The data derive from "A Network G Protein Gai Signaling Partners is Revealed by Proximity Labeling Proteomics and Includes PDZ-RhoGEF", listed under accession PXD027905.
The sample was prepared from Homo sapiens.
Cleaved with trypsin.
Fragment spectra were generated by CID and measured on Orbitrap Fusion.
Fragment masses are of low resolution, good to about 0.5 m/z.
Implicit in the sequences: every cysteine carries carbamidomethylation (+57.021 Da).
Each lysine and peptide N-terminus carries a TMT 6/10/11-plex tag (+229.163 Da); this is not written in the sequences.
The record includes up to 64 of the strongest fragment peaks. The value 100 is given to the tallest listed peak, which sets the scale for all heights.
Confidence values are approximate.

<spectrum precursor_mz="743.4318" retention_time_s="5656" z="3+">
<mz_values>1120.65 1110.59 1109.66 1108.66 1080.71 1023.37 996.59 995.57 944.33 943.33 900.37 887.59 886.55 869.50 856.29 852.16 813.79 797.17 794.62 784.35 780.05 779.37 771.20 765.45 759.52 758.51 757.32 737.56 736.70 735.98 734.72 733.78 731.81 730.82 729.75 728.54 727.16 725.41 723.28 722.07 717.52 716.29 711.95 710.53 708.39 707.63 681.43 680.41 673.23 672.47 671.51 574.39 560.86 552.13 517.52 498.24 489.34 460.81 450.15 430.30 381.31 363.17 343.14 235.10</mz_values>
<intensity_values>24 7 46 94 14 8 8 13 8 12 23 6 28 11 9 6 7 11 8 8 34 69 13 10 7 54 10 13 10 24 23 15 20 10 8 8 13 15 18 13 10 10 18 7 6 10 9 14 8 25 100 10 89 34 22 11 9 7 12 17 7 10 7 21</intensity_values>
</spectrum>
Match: LSPPVASGGIPHQSPPTK 0.99
Theoretical neutral mass: 2227.2730 Da
Matched intensity: 57%
Cleavages seen: 9 of 17
Observed mass: 2227.274 Da
Peak annotations: y3+ at 574.39 | y4+ at 671.51 | y5+ at 758.51 | y6+ at 886.55 | y8+ at 1120.65 | y8++ at 560.86 | y11+++ at 450.15 | b1+ at 343.14 | b2+ at 430.30 | b9+ at 995.57 | b9++ at 498.24 | b10+ at 1108.66 | b13++ at 735.98 | b14++ at 779.37 | y6-NH3+ at 869.50 | b9-H2O++ at 489.34 | b13-H2O++ at 727.16 | precursor-H2O+++ at 737.56 | y4+ 13C at 672.47 | y5+ 13C at 759.52 | y6+ 13C at 887.59 | b9+ 13C at 996.59 | b10+ 13C at 1109.66